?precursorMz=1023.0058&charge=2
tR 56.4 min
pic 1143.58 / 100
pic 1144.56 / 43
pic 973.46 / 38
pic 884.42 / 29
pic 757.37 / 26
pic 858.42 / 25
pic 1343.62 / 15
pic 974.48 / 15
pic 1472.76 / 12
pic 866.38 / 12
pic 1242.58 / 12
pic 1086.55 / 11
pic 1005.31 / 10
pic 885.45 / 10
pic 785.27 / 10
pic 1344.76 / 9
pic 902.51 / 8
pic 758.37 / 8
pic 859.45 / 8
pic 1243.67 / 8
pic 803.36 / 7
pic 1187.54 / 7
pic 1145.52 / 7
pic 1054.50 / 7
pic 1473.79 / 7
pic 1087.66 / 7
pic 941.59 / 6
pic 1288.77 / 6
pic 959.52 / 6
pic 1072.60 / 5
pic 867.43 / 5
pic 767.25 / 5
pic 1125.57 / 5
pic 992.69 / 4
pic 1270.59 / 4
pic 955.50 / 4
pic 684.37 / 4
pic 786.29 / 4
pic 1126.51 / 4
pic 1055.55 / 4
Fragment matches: y10 at 1143.58; y10 isotope at 1144.56; y8 at 973.46; b9-H2O at 884.42; y6 at 757.37; y7 at 858.42; y12 at 1343.62; y8 isotope at 974.48; y13 at 1472.76; y11 at 1242.58; y9 at 1086.55; b9-H2O isotope at 885.45; b8-H2O at 785.27; y12 isotope at 1344.76; b9 at 902.51; y6 isotope at 758.37; y7 isotope at 859.45; y11 isotope at 1243.67; b8 at 803.36; b12 at 1187.54; b11-H2O at 1054.50; y13 isotope at 1473.79; y9 isotope at 1087.66; b10-H2O at 941.59; b10 at 959.52; b11 at 1072.60; y10-H2O at 1125.57; b13-H2O at 1270.59; y8-H2O at 955.50; b7-H2O at 684.37; b8-H2O isotope at 786.29
Likeliest peptide: VGTTDVETVGIDTPQDLER [tentative, 45%] or VGTTDVETVGIDTPEDLQR [tentative, 45%]
Another sequence also explains some of the peaks.
Precursor neutral mass: 2043.997 Da

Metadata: Cleavage enzyme: trypsin. Instrument = LTQ Orbitrap Velos; fragmentation = CID. Fragment tolerance: 0.5 m/z.